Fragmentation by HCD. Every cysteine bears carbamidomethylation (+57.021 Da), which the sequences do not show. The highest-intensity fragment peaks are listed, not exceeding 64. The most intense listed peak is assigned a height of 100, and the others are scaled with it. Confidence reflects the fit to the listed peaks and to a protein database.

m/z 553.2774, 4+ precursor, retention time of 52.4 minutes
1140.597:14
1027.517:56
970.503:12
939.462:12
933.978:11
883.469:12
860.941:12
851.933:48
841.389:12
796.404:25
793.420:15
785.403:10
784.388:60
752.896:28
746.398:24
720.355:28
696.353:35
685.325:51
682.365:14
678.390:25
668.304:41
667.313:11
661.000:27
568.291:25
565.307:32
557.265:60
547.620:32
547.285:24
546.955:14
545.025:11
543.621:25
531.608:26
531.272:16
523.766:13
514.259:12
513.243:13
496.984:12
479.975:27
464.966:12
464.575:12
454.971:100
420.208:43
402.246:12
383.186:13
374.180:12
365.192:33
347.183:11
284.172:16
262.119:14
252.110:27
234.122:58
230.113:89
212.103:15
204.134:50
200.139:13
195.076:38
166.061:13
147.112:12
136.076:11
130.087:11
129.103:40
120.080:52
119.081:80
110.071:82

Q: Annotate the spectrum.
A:
mz,ion
147.112,y(1)
204.134,y(2)
420.208,y(4)
557.265,y(5)
685.325,y(6)
784.388,y(7)
883.469,y(8)
970.503,y(9)
1027.517,y(10)
514.259,y(10)²⁺
1140.597,y(11)
696.353,y(13)²⁺
464.575,y(13)³⁺
752.896,y(14)²⁺
796.404,y(15)²⁺
531.272,y(15)³⁺
933.978,y(17)²⁺
661.000,y(18)³⁺
230.113,b(2)
939.462,b(17)²⁺
129.103,y(1)-H2O
130.087,y(1)-NH3
667.313,y(6)-H2O
668.304,y(6)-NH3
851.933,y(16)-NH3²⁺
212.103,b(2)-H2O
234.122,internal NF-CO
252.110,internal HN
262.119,internal NF
365.192,internal LHN
110.071,immonium H
120.080,immonium F
531.608,y(15)³⁺ M+1

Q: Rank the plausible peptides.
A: TQNFQSLHNIGSVVQHSEGK
Match probability: 99%

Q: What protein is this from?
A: 26S proteasome non-ATPase regulatory subunit 9 (PSMD9, O00233), residues 167 to 186.

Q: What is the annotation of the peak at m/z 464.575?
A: The ion y(13)³⁺ accounts for m/z 464.575: the last 13 residues (HNIGSVVQHSEGK), charge 3+.

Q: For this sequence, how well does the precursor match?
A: From the calculated m/z, 553.2792, an error of -3.2 ppm follows.

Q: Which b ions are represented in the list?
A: b2 and b17.